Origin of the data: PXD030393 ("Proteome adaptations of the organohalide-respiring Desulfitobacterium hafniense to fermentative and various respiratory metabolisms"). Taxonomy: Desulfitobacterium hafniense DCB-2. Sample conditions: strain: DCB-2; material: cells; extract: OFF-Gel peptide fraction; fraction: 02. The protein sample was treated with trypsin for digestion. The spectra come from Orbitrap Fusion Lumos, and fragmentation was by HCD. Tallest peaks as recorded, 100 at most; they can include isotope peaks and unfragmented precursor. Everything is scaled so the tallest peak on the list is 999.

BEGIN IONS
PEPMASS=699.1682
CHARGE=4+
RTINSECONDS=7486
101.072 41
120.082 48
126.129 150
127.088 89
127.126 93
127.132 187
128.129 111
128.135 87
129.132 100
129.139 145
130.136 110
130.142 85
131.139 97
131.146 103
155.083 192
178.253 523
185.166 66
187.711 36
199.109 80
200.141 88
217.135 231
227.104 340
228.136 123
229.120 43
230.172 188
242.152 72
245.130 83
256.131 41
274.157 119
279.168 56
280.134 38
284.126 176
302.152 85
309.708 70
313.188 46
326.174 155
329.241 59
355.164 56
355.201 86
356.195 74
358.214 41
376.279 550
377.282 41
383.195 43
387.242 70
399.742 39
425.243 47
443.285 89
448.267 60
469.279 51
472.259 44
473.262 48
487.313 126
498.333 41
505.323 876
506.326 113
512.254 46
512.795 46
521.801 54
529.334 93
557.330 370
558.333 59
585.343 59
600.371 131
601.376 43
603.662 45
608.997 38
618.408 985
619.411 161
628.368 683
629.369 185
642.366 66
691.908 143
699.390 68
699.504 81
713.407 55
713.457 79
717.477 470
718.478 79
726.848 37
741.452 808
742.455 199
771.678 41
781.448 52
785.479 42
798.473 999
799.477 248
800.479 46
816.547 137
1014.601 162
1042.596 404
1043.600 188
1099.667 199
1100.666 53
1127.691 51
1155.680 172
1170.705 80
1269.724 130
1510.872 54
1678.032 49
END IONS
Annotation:
mz,ion
101.072,immonium Q
120.082,immonium F
126.129,reporter
127.088,int. GP-CO
127.126,reporter
127.132,reporter
128.129,reporter
128.135,reporter
129.132,reporter
129.139,reporter
130.136,reporter
130.142,reporter
131.139,reporter
131.146,reporter
155.083,int. GP
199.109,int. PE-CO
200.141,int. IN-CO
217.135,int. PF-CO
227.104,int. PE
228.136,int. IN
229.120,int. EV
230.172,whole tag
242.152,int. LQ
245.130,int. PF
284.126,int. GPE
302.152,int. GPF
309.708,y3++
313.188,int. QLA
326.174,int. PEV
329.241,b1+
355.164,int. AGPE
356.195,int. NLQ
358.214,int. PFI
376.279,y1+
377.282,y1+ isotope
383.195,int. GPEV
425.243,int. PEVV
443.285,b2+
469.279,int. INLQ
472.259,int. PFIN
487.313,y2-H2O+
505.323,y2+
506.326,y2+ isotope
529.334,a3+
557.330,b3+
558.333,b3+ isotope
585.343,int. PFINL
600.371,a4+
601.376,a4+ isotope
618.408,y3+
619.411,y3+ isotope
628.368,b4+
629.369,b4+ isotope
713.407,int. PFINLQ
713.457,a5+
717.477,y4+
718.478,y4+ isotope
741.452,b5+
742.455,b5+ isotope
781.448,b6-NH3+
798.473,b6+
799.477,b6+ isotope
800.479,b6+ 2nd isotope
816.547,y5+
1014.601,a8+
1042.596,b8+
1043.600,b8+ isotope
1099.667,y8+
1100.666,y8+ isotope
1127.691,a9+
1155.680,b9+
1170.705,y9+
1269.724,b10+
1510.872,b12+
What it could be:
- [TMT6plex]-VNNALGPFINLQLAGPEVVLEK[TMT6plex] (0.99)
Molecular formula: C123[13C]8H215N29[15N]2O35
Calculated monoisotopic mass: 2792.6206 Da
Share of listed intensity explained: 87%
Bond coverage: 17 of 21
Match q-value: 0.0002
Source protein: Proline--tRNA ligase (proS, B8FR28)
Taxon: Desulfitobacterium hafniense
Residues whose order the peaks leave open: P7-F8, L11-Q12, G15-E17